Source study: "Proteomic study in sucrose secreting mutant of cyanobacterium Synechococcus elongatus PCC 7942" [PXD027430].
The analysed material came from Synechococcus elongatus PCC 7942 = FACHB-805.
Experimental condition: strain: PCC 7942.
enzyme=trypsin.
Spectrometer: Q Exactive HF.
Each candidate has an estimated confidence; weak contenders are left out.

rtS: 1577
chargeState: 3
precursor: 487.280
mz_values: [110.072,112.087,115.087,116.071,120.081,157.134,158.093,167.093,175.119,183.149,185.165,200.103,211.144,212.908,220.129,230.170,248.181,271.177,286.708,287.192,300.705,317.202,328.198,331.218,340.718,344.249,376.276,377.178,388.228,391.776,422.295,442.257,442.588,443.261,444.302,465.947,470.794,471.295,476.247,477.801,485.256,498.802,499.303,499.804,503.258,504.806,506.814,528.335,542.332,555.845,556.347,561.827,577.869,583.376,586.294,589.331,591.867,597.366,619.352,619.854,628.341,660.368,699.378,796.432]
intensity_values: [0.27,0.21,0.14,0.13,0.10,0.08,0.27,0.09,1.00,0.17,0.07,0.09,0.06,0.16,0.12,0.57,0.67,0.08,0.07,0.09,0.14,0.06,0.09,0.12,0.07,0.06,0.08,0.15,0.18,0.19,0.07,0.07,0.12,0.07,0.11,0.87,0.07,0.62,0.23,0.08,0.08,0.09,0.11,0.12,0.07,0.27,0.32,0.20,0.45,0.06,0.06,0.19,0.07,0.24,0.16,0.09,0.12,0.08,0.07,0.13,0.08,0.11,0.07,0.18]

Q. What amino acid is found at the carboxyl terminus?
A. It is arginine (R).

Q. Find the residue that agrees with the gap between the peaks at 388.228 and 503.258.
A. The gap equals 115.030 and corresponds to aspartate (D), which has a residue mass of 115.027.

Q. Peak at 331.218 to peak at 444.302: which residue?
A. The interval measures 113.084 and matches leucine or isoleucine (L/I), residue mass 113.084.

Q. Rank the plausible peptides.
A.
1. [TMT6plex]-TLRPLM[Oxidation]DNVR - 0.99

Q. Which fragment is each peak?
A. {"immonium R-NH3": 112.09, "y1-NH3": 158.09, "y1": 175.12, "whole tag": 230.17, "b3++": 300.71, "b1": 331.22, "b4-NH3++": 340.72, "y3": 388.23, "b2": 444.30, "parent-CH4SO+++": 465.95, "y4": 503.26, "b3-NH3": 583.38, "y5-CH4SO": 586.29, "y6-CH4SO": 699.38, "y7-CH4SO": 796.43}

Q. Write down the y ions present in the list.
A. y1, y3 and y4.

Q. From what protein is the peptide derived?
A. Glutamate-ammonia ligase, glutamine synthetase type III (Synpcc7942_0169, Q31RW8), residues 687 to 696; number of other genes with the same peptide: 1.

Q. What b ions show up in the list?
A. b1, b2 and b3.

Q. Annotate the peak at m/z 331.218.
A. The annotation at m/z 331.218 is b1, which stands for the first residue (T), charge 1+.